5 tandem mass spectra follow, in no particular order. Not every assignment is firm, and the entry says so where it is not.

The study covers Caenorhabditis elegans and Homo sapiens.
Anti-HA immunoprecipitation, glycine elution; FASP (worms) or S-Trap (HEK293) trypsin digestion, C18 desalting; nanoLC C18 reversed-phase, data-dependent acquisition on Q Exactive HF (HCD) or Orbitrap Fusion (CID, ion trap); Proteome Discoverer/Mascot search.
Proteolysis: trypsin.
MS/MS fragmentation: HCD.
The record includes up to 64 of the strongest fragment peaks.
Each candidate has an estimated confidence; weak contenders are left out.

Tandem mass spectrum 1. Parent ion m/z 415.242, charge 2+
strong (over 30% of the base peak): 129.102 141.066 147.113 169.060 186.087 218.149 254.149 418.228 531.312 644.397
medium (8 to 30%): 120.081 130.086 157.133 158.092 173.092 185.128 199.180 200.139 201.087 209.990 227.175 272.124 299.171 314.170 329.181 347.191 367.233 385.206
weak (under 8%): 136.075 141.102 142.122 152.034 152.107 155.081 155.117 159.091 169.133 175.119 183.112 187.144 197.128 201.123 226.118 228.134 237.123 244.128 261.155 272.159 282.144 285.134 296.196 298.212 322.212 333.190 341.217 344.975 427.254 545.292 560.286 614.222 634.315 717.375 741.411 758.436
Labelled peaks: y1 (147.113), y2 (218.149), y3 (347.191), y4 (418.228), y5 (531.312), y6 (644.397), y7 (758.436), b2 (186.087), b3 (299.171), y1-H2O (129.102), y1-NH3 (130.086), y2-H2O (200.139), y2-NH3 (201.123), y3-H2O (329.181), y7-NH3 (741.411), b2-NH3 (169.060), b3-NH3 (282.144), a2 (158.092), LA-CO internal (157.133), AE-CO internal (173.092), LA internal (185.128), LL-CO internal (199.180), AE internal (201.087), LL internal (227.175), NL internal (228.134), AEA internal (272.124), LLA internal (298.212), LAE internal (314.170), NLL internal (341.217), LAEA internal (385.206), LLAE internal (427.254)
Match: ANLLAEAK
P(correct): 99%
Mods: none; Bond coverage: 7 of 7; Source protein: Immunoglobulin G-binding protein A (spa, P38507); Observed mass: 828.469 Da; Termini: one end was not made by the enzyme

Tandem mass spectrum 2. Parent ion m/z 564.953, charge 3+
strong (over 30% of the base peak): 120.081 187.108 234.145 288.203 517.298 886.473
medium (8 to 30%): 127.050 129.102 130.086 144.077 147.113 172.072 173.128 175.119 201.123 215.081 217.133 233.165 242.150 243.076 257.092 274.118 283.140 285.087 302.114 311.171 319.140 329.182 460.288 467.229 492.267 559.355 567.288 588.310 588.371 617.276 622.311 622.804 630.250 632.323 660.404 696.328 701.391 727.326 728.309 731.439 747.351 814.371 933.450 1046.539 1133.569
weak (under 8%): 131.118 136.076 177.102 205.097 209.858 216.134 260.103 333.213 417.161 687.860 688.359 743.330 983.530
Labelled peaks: y1 (147.113), y2 (234.145), y3 (333.213), y5 (517.298), y6 (632.323), y7 (747.351), y8 (933.450), y8++ (467.229), y9 (1046.539), y10 (1133.569), y10++ (567.288), y12++ (687.860), b2 (172.072), b3 (319.140), y1-H2O (129.102), y1-NH3 (130.086), y2-H2O (216.134), y11-H2O++ (622.311), y11-NH3++ (622.804), b3-NH3 (302.114), a2 (144.077), SL-CO internal (173.128), GF-CO internal (177.102), SV internal (187.108), SL internal (201.123), GF internal (205.097), IQ internal (242.150), IQS-H2O internal (311.171), IQS internal (329.182), K[Carboxymethyl]DD internal (417.161), imm F (120.081), y12++ M+1 (688.359)
Match: NGFIQSLK[Carboxymethyl]DDPSVSK
P(correct): 75%
Observed mass: 1691.837 Da

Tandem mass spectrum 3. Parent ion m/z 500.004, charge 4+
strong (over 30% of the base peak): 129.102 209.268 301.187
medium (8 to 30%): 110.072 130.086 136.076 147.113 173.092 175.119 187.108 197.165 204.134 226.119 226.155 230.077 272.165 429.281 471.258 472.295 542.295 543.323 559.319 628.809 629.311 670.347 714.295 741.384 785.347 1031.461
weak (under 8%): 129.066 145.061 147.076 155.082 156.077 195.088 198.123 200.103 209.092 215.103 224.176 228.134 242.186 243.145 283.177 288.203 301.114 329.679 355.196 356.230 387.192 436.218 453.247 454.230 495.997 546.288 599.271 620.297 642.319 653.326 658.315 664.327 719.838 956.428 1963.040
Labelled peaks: y1 (147.113), y2 (204.134), y3 (301.187), y4 (429.281), y5 (543.323), y5++ (272.165), y6++ (329.679), y7++ (387.192), y9 (1031.461), y11++ (628.809), y12++ (664.327), b2 (242.186), b3 (356.230), b4 (471.258), b5 (542.295), b6 (670.347), b7 (741.384), y1-H2O (129.102), y1-NH3 (130.086), y2-NH3 (187.108), y3-H2O (283.177), y11-NH3++ (620.297), y13-NH3++ (719.838), b2-H2O (224.176), b4-H2O (453.247), b4-NH3 (454.230), b6-NH3 (653.326), PG internal (155.082), AQ internal (200.103), PK internal (226.155), LN internal (228.134), ND internal (230.077), NK internal (243.145), NDA internal (301.114), PKE internal (355.196), PKEEDN[Deamidated] internal (714.295), y11++ M+1 (629.311)
Match: KLNDAQAPKEEDN[Deamidated]NKPGK
P(correct): 98%
Mods: deamidation on N13; Bond coverage: 14 of 17; Source protein: Immunoglobulin G-binding protein A (spa, P38507); Observed mass: 1995.987 Da

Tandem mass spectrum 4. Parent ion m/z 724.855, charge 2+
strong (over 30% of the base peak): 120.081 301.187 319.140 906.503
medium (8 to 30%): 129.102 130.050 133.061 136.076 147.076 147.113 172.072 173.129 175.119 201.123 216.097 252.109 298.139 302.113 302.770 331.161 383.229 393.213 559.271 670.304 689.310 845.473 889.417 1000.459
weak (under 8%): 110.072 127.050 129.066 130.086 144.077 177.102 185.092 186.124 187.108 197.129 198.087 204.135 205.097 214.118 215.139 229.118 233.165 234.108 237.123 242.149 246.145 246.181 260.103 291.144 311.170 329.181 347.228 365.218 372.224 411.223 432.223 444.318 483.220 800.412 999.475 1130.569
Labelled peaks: y1 (147.076), y2 (234.108), y3 (331.161), y6 (689.310), y8 (889.417), y10 (1130.569), b2 (172.072), b3 (319.140), b4 (432.223), y1-H2O (129.066), y1-NH3 (130.050), y2-H2O (216.097), y9-H2O (999.475), y9-NH3 (1000.459), b3-NH3 (302.113), a2 (144.077), a3 (291.144), SL-CO internal (173.129), GF-CO internal (177.102), PS internal (185.092), SL internal (201.123), GF internal (205.097), IQ internal (242.149), IQS-H2O internal (311.170), IQS internal (329.181), imm F (120.081)
Match: NGFIQSLKDDPSQ
P(correct): 99%
Mods: none; Bond coverage: 8 of 12; Source protein: Immunoglobulin G-binding protein A (spa, P38507); Observed mass: 1447.695 Da; Termini: one end was not made by the enzyme

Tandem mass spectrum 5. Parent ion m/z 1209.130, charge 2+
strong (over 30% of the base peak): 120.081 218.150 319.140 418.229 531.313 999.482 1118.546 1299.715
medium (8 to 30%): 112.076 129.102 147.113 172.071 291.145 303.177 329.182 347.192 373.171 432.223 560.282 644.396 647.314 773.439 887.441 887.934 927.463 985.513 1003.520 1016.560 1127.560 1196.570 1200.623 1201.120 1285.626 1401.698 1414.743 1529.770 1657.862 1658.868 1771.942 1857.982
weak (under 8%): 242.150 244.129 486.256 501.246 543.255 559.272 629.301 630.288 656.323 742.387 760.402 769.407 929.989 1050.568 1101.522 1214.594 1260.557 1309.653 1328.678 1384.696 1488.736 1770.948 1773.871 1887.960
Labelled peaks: y1 (147.113), y2 (218.150), y3 (347.192), y4 (418.229), y5 (531.313), y6 (644.396), y7 (773.439), y9 (1016.560), y12 (1299.715), y13 (1414.743), y14 (1529.770), y15 (1657.862), y16 (1770.948), y17 (1857.982), b2 (172.071), b3 (319.140), b4 (432.223), b5 (560.282), b6 (647.314), b7 (760.402), b9 (1003.520), b10 (1118.546), b13 (1401.698), b14 (1488.736), b16 (1773.871), b16++ (887.441), y1-H2O (129.102), y3-H2O (329.182), b5-NH3 (543.255), b6-H2O (629.301), b6-NH3 (630.288), b7-H2O (742.387), b9-H2O (985.513), b10-NH3 (1101.522), b21-NH3++ (1127.560), a3 (291.145), p-NH3++ (1200.623), IQ internal (242.150), KD internal (244.129), SK[Formyl]E internal (373.171), SK[Formyl]EI internal (486.256), PSVSK[Formyl]E internal (656.323), imm F (120.081), b16++ M+1 (887.934), p-NH3++ M+1 (1201.120), y15 M+1 (1658.868), y16 M+1 (1771.942)
Match: NGFIQSLKDDPSVSK[Formyl]EILAEAK
P(correct): 90%
Mods: formylation on K15; Bond coverage: 18 of 21; Source protein: Immunoglobulin G-binding protein A (spa, P38507); Observed mass: 2416.245 Da